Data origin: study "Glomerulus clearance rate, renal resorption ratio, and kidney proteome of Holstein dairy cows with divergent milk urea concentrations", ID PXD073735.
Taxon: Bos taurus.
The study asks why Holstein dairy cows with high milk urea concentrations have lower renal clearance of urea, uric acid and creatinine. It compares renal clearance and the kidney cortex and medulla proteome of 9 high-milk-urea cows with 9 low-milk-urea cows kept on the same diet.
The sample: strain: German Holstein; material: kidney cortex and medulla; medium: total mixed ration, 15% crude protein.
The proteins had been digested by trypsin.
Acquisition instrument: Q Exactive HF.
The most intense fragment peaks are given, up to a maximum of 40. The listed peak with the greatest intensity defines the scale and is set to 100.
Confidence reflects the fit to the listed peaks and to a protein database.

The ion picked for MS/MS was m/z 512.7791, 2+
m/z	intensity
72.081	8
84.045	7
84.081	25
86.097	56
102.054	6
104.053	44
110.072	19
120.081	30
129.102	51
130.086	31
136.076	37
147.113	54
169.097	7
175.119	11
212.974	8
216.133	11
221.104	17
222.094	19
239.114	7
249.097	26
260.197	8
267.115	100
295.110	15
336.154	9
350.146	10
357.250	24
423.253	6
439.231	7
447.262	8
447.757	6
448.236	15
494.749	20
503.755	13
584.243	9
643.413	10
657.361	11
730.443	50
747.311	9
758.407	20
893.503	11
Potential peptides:
#1 MYSASKPLK, 99%
Chemical formula: C46H77N11O13S
Intensity explained: 64%
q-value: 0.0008
Organism: Bos taurus
Precursor neutral mass: 1023.544 Da
Peptide ends: one end was not made by the enzyme
Fragment assignments:
72.081	8	unassigned
84.045	7	unassigned
84.081	25	imm. K-17
86.097	56	imm. L/I
102.054	6	unassigned
104.053	44	imm. M
110.072	19	unassigned
120.081	30	unassigned
129.102	51	y1-18
130.086	31	y1-17
136.076	37	imm. Y
147.113	54	y1
169.097	7	unassigned
175.119	11	unassigned
212.974	8	unassigned
216.133	11	internal-SK
221.104	17	unassigned
222.094	19	unassigned
239.114	7	unassigned
249.097	26	unassigned
260.197	8	y2
267.115	100	a2
295.110	15	b2
336.154	9	unassigned
350.146	10	unassigned
357.250	24	y3
423.253	6	unassigned
439.231	7	unassigned
447.262	8	y8^2
447.757	6	unassigned
448.236	15	unassigned
494.749	20	unassigned
503.755	13	unassigned
584.243	9	unassigned
643.413	10	y6
657.361	11	unassigned
730.443	50	y7
747.311	9	unassigned
758.407	20	unassigned
893.503	11	y8